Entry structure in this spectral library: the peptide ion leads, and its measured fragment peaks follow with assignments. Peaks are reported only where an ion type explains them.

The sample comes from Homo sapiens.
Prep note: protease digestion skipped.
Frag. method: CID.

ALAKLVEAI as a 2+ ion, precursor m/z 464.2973
157.133	14	a_2
185.128	6	b_2
203.139	18	y_2
314.171	14	y_3-18
332.181	34	y_3
398.750	29	b_8(2+)
497.343	5	b_5
596.413	72	b_6
672.430	6	y_6
725.456	56	b_7
743.467	59	y_7
796.494	100	b_8
How sure: confident

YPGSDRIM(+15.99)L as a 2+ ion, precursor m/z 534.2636
233.128	11	a_2
261.123	9	b_2
279.137	4	y_2
420.733	8	y_8-64(2+)
443.726	10	y_8-18(2+)
452.731	100	y_8(2+)
468.714	15	b_8(2+)
502.263	33	prec-64(2+)
663.349	5	y_5
750.381	4	y_6
789.391	10	b_7
807.405	49	y_7
904.455	9	y_8
How sure: confident